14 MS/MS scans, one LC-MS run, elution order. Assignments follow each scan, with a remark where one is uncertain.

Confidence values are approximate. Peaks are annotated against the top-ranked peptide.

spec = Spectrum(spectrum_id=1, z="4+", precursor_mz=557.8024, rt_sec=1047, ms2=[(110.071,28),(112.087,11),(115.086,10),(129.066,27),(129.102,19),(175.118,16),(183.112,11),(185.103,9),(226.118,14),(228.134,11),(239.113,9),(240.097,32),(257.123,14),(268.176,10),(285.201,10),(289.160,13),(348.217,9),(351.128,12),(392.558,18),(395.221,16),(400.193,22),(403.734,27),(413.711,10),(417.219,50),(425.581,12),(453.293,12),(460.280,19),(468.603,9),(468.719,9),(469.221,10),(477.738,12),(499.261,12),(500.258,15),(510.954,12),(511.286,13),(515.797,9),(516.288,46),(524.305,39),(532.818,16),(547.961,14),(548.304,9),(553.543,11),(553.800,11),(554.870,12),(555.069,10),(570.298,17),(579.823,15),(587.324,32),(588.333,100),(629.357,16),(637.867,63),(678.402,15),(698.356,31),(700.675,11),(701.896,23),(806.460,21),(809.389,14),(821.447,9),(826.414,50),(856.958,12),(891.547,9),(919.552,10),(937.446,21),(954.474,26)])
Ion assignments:
175.118 y1
289.160 y2
417.219 y3
516.288 y4
587.324 y5
698.356 y6
826.414 y7
413.711 y7^2+
954.474 y8
477.738 y8^2+
285.201 b2
453.293 b4
678.402 b6
806.460 b7
403.734 b7^2+
919.552 b8
460.280 b8^2+
524.305 b9^2+
588.333 b10^2+
392.558 b10^3+
637.867 b11^2+
425.581 b11^3+
701.896 b12^2+
510.954 b13^3+
821.447 b14^2+
547.961 b14^3+
856.958 b15^2+
400.193 y3-NH3
499.261 y4-NH3
570.298 y5-NH3
809.389 y7-NH3
937.446 y8-NH3
268.176 b2-NH3
395.221 b7-NH3^2+
515.797 b9-NH3^2+
579.823 b10-NH3^2+
629.357 b11-NH3^2+
891.547 a8
553.543 precursor-NH3^4+
226.118 int. PQ
228.134 int. QV
240.097 int. QQ[Ammonia-loss]
257.123 int. QQ
112.087 R-NH3 immonium
511.286 b13^3+ 13C
Call: KRPAPQQIQQVQQQ[Ammonia-loss]AVQNR
Chance of being right: 65%
Lower-ranked matches: KRPAPQQIQQVQQ[Ammonia-loss]QAVQNR (prob. 10%); none of these (prob. 25%)

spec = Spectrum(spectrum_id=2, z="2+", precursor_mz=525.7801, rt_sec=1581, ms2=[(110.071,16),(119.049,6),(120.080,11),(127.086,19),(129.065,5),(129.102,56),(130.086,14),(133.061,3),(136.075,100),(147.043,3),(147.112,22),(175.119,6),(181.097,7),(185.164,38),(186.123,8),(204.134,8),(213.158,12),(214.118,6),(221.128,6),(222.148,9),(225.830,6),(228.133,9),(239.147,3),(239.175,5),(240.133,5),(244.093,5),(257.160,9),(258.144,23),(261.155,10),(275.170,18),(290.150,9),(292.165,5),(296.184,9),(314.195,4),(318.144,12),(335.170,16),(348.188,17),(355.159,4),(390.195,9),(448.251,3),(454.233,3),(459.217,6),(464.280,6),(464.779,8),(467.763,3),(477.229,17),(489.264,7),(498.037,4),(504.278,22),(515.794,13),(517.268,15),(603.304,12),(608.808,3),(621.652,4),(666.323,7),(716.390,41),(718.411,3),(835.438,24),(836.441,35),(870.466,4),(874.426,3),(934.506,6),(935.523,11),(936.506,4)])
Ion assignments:
147.112 y1
275.170 y2
390.195 y3
489.264 y4
603.304 y5
716.390 y6
335.170 b2
448.251 b3
129.102 y1-H2O
130.086 y1-NH3
257.160 y2-H2O
258.144 y2-NH3
870.466 y7-NH3
318.144 b2-NH3
517.268 precursor-NH3^2+
136.075 Y immonium
Call: YK[Carbamyl]LNVDQK
Chance of being right: 70%
Lower-ranked matches: [Carbamyl]-YKLNVDQK (prob. 20%)

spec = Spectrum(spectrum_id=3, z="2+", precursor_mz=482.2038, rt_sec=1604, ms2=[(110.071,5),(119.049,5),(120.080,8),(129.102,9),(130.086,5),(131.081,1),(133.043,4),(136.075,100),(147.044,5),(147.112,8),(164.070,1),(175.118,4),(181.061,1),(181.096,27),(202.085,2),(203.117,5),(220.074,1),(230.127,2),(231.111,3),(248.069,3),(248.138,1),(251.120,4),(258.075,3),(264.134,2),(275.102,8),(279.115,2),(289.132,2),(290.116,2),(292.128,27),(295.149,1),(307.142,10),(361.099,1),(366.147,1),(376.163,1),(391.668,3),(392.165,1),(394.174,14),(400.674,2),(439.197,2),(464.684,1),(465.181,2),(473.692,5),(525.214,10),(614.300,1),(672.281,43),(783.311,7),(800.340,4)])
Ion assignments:
147.112 y1
307.142 y2
394.174 y3
525.214 y4
672.281 y5
800.340 y6
400.674 y6^2+
292.128 b2
439.197 b3
129.102 y1-H2O
130.086 y1-NH3
289.132 y2-H2O
290.116 y2-NH3
376.163 y3-H2O
783.311 y6-NH3
391.668 y6-H2O^2+
392.165 y6-NH3^2+
275.102 b2-NH3
264.134 a2
473.692 precursor-NH3^2+
220.074 int. SC[Carbamidomethyl]-CO
248.069 int. SC[Carbamidomethyl]
251.120 int. FM-CO
279.115 int. FM
366.147 int. FMS
120.080 F immonium
133.043 C(cam) immonium
136.075 Y immonium
Call: YQFMSC[Carbamidomethyl]K
Chance of being right: 99%
Lower-ranked matches: nothing close
Theoretical neutral mass: 962.3990 Da | Explained intensity: 80% | Bonds covered: 6 of 6 | Protein match: Transcriptional adapter 2-beta (TADA2B, Q86TJ2) | Position in protein: 263-269 | Peptide ends: one end was not made by the enzyme

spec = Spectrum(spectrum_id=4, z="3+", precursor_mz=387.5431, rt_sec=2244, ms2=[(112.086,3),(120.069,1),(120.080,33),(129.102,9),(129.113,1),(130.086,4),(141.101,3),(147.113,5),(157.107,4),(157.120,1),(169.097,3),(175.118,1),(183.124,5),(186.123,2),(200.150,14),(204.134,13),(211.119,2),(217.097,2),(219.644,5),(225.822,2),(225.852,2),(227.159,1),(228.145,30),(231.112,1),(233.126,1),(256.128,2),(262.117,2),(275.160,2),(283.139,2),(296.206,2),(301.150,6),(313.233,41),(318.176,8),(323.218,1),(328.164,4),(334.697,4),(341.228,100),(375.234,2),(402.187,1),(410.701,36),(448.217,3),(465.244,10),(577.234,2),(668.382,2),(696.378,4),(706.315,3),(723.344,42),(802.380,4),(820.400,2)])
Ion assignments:
147.113 y1
204.134 y2
318.176 y3
465.244 y4
233.126 y4^2+
723.344 y6
820.400 y7
410.701 y7^2+
228.145 b2
341.228 b3
219.644 b4^2+
275.160 b5^2+
696.378 b6
129.102 y1-H2O
130.086 y1-NH3
186.123 y2-H2O
301.150 y3-NH3
448.217 y4-NH3
706.315 y6-NH3
802.380 y7-H2O
402.187 y7-NH3^2+
211.119 b2-NH3
323.218 b3-H2O
129.113 a1
200.150 a2
313.233 a3
668.382 a6
262.117 int. FN
112.086 R-NH3 immonium
120.080 F immonium
Call: RALPE[Dehydrated]FFNGK
Chance of being right: 90%
Lower-ranked matches: nothing close
Theoretical neutral mass: 1159.6138 Da | Explained intensity: 90% | Bonds covered: 8 of 9

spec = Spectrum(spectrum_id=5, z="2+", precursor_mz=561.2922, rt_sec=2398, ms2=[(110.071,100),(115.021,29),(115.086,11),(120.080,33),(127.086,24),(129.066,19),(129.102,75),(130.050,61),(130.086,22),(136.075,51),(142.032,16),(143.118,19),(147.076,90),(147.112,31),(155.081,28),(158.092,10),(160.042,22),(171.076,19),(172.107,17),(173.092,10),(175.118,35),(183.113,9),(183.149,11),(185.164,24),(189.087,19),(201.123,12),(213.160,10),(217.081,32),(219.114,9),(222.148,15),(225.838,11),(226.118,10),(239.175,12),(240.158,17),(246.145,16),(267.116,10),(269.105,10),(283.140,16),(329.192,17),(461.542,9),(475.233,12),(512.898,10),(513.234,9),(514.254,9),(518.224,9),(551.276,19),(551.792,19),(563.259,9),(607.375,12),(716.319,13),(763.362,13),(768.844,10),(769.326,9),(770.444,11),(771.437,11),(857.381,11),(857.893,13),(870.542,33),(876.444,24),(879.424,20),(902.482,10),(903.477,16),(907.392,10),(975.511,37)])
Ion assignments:
147.076 y1
246.145 y2
763.362 b6
876.444 b7
975.511 b8
129.066 y1-H2O
130.050 y1-NH3
226.118 b2-H2O
136.075 Y immonium
Call: KDQVEYLVQ
Chance of being right: 50%
Lower-ranked matches: none of these (prob. 50%)

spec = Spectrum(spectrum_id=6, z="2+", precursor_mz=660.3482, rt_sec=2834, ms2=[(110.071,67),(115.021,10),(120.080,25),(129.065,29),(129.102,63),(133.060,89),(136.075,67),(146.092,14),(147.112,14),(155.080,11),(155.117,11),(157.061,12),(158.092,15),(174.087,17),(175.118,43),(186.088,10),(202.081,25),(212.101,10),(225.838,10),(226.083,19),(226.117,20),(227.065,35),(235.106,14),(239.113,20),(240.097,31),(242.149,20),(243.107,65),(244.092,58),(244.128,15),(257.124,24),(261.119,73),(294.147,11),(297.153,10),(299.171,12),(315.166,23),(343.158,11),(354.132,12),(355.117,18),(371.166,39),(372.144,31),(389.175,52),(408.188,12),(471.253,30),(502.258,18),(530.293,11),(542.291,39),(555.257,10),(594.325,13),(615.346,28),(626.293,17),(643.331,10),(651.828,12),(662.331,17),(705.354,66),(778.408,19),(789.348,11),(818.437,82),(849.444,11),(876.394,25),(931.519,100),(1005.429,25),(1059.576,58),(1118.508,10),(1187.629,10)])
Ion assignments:
133.060 y1
261.119 y2
389.175 y3
502.258 y4
615.346 y5
778.408 y6
849.444 y7
244.128 b2
471.253 b4
542.291 b5
705.354 b6
818.437 b7
931.519 b8
1059.576 b9
530.293 b9^2+
1187.629 b10
594.325 b10^2+
243.107 y2-H2O
244.092 y2-NH3
371.166 y3-H2O
226.117 b2-H2O
651.828 precursor-NH3^2+
235.106 int. AY
242.149 int. IQ
257.124 int. QQ
299.171 int. QVA
343.158 int. DQV
136.075 Y immonium
Call: KDQVAYLIQQN
Chance of being right: 99%
Lower-ranked matches: nothing close
Theoretical neutral mass: 1318.6881 Da | Explained intensity: 59% | Bonds covered: 8 of 10 | Protein match: Importin subunit alpha-3 (KPNA4, O00629) | Position in protein: 401-411 | Peptide ends: one end was not made by the enzyme

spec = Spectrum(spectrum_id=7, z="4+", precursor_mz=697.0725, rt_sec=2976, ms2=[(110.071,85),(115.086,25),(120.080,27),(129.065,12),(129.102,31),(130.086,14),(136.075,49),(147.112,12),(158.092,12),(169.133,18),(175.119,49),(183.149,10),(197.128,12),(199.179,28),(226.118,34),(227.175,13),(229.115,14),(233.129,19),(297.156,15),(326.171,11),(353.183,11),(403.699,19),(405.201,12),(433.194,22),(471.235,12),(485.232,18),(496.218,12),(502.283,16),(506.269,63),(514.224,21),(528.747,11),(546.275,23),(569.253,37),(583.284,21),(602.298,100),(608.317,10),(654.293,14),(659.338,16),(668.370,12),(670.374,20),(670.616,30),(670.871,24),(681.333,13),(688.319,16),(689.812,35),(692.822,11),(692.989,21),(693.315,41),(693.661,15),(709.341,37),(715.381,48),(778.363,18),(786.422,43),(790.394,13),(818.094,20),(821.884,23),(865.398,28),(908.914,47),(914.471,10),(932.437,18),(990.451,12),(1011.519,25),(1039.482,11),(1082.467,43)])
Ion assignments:
175.119 y1
502.283 y4
608.317 y9^2+
778.363 y12^2+
821.884 y13^2+
865.398 y14^2+
908.914 y15^2+
990.451 y16^2+
692.989 y17^3+
433.194 b4
546.275 b5
709.341 b6
403.699 b7^2+
485.232 b8^2+
528.747 b9^2+
158.092 y1-NH3
405.201 a4
692.822 precursor-NH3^4+
110.071 H immonium
136.075 Y immonium
Call: ASHHIYPYSSSQD[Dehydrated]DEEWLRPVMR
Chance of being right: 40%
Lower-ranked matches: ASHHIYPYSSSQDD[Dehydrated]EEWLRPVMR (prob. 40%); ASHHIYPYSSS[Dehydrated]QDDEEWLRPVMR (prob. 10%); none of these (prob. 10%)
Protein match: SWI/SNF complex subunit SMARCC1 (SMARCC1, Q92922) | Position in protein: 202-224

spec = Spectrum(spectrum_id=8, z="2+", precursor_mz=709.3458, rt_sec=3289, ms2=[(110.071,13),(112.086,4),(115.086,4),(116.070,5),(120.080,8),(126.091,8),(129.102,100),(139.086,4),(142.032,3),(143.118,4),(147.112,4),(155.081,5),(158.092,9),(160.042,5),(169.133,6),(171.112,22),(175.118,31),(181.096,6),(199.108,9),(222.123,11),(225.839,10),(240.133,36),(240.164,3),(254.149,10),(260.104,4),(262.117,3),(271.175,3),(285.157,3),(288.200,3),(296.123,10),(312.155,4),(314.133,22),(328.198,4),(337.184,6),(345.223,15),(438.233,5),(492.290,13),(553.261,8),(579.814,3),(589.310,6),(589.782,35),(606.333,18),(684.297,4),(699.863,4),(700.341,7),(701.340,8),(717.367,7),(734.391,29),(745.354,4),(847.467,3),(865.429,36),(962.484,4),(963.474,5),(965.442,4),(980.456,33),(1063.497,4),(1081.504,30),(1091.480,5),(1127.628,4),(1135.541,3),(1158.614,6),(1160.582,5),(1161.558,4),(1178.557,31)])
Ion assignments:
175.118 y1
288.200 y2
345.223 y3
492.290 y4
606.333 y5
734.391 y6
865.429 y7
980.456 y8
1081.504 y9
1178.557 y10
589.782 y10^2+
240.133 b2
337.184 b3
438.233 b4
553.261 b5
684.297 b6
158.092 y1-NH3
271.175 y2-NH3
328.198 y3-NH3
589.310 y5-NH3
717.367 y6-NH3
1063.497 y9-H2O
222.123 b2-H2O
700.341 precursor-H2O^2+
143.118 int. GL-CO
171.112 int. GL
181.096 int. PT-H2O
199.108 int. PT
260.104 int. MQ
262.117 int. NF
296.123 int. PTD-H2O
314.133 int. PTD
112.086 R-NH3 immonium
120.080 F immonium
Call: [Glu->pyro-Glu]-EKPTDMQNFGLR
Chance of being right: 70%
Lower-ranked matches: none of these (prob. 30%)

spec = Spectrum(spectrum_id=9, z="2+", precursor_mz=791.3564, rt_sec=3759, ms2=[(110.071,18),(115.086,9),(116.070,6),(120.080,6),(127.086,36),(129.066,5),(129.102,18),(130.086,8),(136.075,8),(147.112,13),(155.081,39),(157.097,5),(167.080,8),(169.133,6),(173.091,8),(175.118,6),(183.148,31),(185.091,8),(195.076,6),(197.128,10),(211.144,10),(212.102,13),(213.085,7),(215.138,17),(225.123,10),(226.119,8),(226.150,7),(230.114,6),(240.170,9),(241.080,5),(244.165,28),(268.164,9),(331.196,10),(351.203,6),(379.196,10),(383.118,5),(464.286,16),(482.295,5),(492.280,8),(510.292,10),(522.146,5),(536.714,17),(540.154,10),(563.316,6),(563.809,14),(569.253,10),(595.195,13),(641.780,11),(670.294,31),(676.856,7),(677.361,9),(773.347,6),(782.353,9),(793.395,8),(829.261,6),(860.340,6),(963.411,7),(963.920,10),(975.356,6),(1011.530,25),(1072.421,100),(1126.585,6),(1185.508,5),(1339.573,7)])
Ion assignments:
147.112 y1
244.165 y2
331.196 y3
860.340 y8
975.356 y9
1072.421 y10
536.714 y10^2+
1185.508 y11
641.780 y12^2+
1339.573 y13
670.294 y13^2+
510.292 b5
129.102 y1-H2O
130.086 y1-NH3
225.123 b2-H2O
379.196 b4-H2O
492.280 b5-H2O
215.138 a2
482.295 a5
782.353 precursor-H2O^2+
268.164 int. LGP
540.154 int. PDDD[Dehydrated]D
Call: ELGPLPDDD[Dehydrated]DMASPK
Chance of being right: 30%
Lower-ranked matches: ELGPLPDD[Dehydrated]DDMASPK (prob. 30%); ELGPLPDDDD[Dehydrated]MASPK (prob. 30%); none of these (prob. 10%)
Protein match: Protein polybromo-1 (PBRM1, Q86U86) | Position in protein: 624-638

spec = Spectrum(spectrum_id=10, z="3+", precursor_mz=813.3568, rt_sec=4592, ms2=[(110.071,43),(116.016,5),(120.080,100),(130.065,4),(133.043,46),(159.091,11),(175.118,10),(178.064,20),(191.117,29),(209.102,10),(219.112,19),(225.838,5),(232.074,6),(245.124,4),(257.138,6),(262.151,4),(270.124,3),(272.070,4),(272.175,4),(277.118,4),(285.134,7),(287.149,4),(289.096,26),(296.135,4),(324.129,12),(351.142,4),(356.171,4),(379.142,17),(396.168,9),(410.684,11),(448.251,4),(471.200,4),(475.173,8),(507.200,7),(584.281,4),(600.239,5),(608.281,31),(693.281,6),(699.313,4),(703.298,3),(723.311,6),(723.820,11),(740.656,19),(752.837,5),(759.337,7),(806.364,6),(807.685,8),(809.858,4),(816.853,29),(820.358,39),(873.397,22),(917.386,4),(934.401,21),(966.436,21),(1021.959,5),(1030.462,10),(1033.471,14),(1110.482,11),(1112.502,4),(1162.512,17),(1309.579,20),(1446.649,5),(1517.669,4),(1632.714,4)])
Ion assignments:
175.118 y1
262.151 y2
448.251 y4
608.281 y5
723.311 y6
820.358 y7
410.684 y7^2+
934.401 y8
1033.471 y9
1162.512 y10
1309.579 y11
1446.649 y12
723.820 y12^2+
1517.669 y13
759.337 y13^2+
1632.714 y14
816.853 y14^2+
873.397 y15^2+
966.436 y16^2+
1030.462 y17^2+
1110.482 y18^2+
740.656 y18^3+
219.112 b2
379.142 b3
507.200 b4
693.281 b5
806.364 b6
703.298 b11^2+
752.837 b12^2+
809.858 b13^2+
245.124 y2-NH3
1021.959 y17-NH3^2+
191.117 a2
807.685 precursor-NH3^3+
209.102 int. AH
232.074 int. AC[Carbamidomethyl]
257.138 int. HF-CO
277.118 int. FE
285.134 int. HF
289.096 int. C[Carbamidomethyl]Q
324.129 int. N[Deamidated]AH
356.171 int. AHF
471.200 int. N[Deamidated]AHF
475.173 int. C[Carbamidomethyl]QW
110.071 H immonium
120.080 F immonium
133.043 C(cam) immonium
159.091 W immonium
Call: FAC[Carbamidomethyl]QWLN[Deamidated]AHFEVNPDC[Carbamidomethyl]SVSR
Chance of being right: 99%
Lower-ranked matches: nothing close
Theoretical neutral mass: 2437.0580 Da | Explained intensity: 89% | Bonds covered: 17 of 19 | Protein match: AT-rich interactive domain-containing protein 2 (ARID2, Q68CP9) | Position in protein: 523-542

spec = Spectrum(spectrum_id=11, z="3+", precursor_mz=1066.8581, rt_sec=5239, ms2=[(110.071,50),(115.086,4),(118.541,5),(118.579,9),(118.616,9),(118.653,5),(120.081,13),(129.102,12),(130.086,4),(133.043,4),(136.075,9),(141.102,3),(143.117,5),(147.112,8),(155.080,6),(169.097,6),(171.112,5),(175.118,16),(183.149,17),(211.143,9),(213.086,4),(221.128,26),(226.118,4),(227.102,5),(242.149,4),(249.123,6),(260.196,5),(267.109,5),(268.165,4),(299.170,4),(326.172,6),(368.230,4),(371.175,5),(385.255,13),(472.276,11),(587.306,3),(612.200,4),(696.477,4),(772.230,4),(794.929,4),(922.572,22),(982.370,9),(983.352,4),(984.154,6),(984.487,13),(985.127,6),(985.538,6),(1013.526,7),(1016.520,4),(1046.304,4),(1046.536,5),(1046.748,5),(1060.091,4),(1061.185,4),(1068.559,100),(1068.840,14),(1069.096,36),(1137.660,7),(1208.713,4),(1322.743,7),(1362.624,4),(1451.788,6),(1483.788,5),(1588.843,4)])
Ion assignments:
175.118 y1
385.255 y3
696.477 y6
922.572 y8
1137.660 y10
1208.713 y11
1322.743 y12
1451.788 y13
1588.843 y14
794.929 y14^2+
984.154 y26^3+
249.123 b2
368.230 y3-NH3
221.128 a2
1061.185 precursor-NH3^3+
268.165 int. PAV
326.172 int. PEV
371.175 int. PLC[Carbamidomethyl]
110.071 H immonium
120.081 F immonium
133.043 C(cam) immonium
984.487 y26^3+ 13C
Call: TFPLC[Carbamidomethyl]FD[Dehydrated]DHDPAVIHENASQPEVLVPIR
Chance of being right: 10%
Lower-ranked matches: TFPLC[Carbamidomethyl]FDD[Dehydrated]HDPAVIHENASQPEVLVPIR (prob. 10%); TFPLC[Carbamidomethyl]FDDHD[Dehydrated]PAVIHENASQPEVLVPIR (prob. 10%); none of these (prob. 70%)

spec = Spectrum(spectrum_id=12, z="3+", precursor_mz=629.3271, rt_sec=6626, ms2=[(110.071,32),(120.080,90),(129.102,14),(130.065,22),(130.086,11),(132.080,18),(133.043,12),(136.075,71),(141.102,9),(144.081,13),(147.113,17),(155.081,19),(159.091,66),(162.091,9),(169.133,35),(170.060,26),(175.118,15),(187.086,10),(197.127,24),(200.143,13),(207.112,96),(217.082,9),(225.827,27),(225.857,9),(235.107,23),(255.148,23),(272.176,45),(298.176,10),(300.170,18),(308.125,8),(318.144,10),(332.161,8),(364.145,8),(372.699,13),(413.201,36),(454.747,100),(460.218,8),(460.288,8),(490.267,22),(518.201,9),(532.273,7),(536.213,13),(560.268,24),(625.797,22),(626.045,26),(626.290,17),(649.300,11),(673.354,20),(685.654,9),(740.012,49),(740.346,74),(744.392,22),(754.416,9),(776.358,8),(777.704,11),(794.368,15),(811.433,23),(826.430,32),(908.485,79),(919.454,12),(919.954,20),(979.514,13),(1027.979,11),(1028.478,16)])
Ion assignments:
147.113 y1
754.416 y6
811.433 y7
908.485 y8
454.747 y8^2+
979.514 y9
490.267 y9^2+
826.430 y15^2+
235.107 b2
332.161 b3
532.273 b5
794.368 b7
129.102 y1-H2O
130.086 y1-NH3
776.358 b7-H2O
207.112 a2
155.081 int. PG
169.133 int. PV-CO
197.127 int. PV
217.082 int. TD
298.176 int. PVT
308.125 int. GYS
318.144 int. PGY
413.201 int. PVTD
536.213 int. PGYSM
560.268 int. PVTDF
649.300 int. PGYSMI
673.354 int. PVTDFI
120.080 F immonium
136.075 Y immonium
Call: SFPVTDFIAPGYSMIIK
Chance of being right: 99%
Lower-ranked matches: nothing close
Theoretical neutral mass: 1884.9696 Da | Explained intensity: 55% | Bonds covered: 9 of 16 | Protein match: Bromodomain-containing protein 7 (BRD7, Q9NPI1) | Position in protein: 157-173 | Peptide ends: one end was not made by the enzyme

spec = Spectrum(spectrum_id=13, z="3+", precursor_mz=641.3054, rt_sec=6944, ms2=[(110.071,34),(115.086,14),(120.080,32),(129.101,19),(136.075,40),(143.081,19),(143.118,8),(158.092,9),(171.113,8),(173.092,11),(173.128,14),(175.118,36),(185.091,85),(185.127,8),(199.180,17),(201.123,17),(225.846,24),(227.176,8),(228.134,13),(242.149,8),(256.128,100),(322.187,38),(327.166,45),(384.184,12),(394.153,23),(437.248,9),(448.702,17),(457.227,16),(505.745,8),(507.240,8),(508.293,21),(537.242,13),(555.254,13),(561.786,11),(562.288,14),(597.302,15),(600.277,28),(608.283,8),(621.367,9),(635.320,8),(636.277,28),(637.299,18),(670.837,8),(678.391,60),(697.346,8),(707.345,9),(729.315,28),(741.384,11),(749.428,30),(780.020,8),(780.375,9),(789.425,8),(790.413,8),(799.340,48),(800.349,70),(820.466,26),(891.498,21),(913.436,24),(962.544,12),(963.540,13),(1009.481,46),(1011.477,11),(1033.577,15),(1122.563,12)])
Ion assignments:
175.118 y1
322.187 y2
600.277 y4
729.315 y5
800.349 y6
913.436 y7
457.227 y7^2+
562.288 y9^2+
394.153 b3
507.240 b4
636.277 b5
799.340 b6
448.702 b7^2+
1009.481 b8
1122.563 b9
561.786 b9^2+
597.302 b10^2+
158.092 y1-NH3
635.320 y10-NH3^2+
608.283 a5
185.127 int. LA
199.180 int. LL-CO
227.176 int. LL
110.071 H immonium
120.080 F immonium
136.075 Y immonium
Call: C[Pyro-carbamidomethyl]IHLEYPLLAEYDFR
Chance of being right: 70%
Lower-ranked matches: none of these (prob. 30%)

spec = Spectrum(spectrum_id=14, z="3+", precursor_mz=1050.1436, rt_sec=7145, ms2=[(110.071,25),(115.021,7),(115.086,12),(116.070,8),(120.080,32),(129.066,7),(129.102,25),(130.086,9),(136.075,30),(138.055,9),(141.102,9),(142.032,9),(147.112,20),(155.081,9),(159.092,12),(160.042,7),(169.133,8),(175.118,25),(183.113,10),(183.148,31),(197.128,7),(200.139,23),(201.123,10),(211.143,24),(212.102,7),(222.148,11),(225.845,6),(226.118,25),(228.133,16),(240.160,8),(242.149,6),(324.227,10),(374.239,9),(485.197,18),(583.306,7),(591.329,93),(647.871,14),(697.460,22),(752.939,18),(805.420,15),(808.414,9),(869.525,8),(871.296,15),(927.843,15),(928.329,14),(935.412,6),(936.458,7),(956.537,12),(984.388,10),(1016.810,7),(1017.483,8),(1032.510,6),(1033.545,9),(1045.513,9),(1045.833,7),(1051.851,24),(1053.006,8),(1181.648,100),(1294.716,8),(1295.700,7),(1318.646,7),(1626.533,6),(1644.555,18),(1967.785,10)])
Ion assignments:
147.112 y1
374.239 y3
697.460 y6
956.537 y9
1181.648 y11
591.329 y11^2+
647.871 y12^2+
752.939 y14^2+
228.133 b2
1644.555 b15
1967.785 b18
129.102 y1-H2O
130.086 y1-NH3
1626.533 b15-H2O
200.139 a2
1017.483 precursor-H3PO4^3+
183.148 int. PL-CO
211.143 int. PL
212.102 int. NP
226.118 int. PQ
242.149 int. IQ
324.227 int. PLL
485.197 int. PQSGD
Call: NIS[Phospho]SDDSEDGLDDSNPLLPQSGDPLIQVK
Chance of being right: 30%
Lower-ranked matches: NISS[Phospho]DDSEDGLDDSNPLLPQSGDPLIQVK (prob. 30%); NISSDDS[Phospho]EDGLDDSNPLLPQSGDPLIQVK (prob. 25%); NISSDDSEDGLDDS[Phospho]NPLLPQSGDPLIQVK (prob. 5%); none of these (prob. 10%)
Protein match: Chromatin-remodeling ATPase INO80 (INO80, Q9ULG1) | Position in protein: 45-73

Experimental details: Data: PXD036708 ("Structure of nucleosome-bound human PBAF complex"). The origin of the sample is Homo sapiens. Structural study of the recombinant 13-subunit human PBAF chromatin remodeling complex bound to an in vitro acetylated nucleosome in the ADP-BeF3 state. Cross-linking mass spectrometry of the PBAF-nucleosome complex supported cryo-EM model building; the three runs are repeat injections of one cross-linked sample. Sample details: strain: Expi293F; material: purified recombinant PBAF complex bound to acetylated nucleosome; treatment: DSS cross-linking with ADP-BeF3. Enzyme used for proteolysis: trypsin. The fragmentation method was HCD, and the measurements were made on Q Exactive.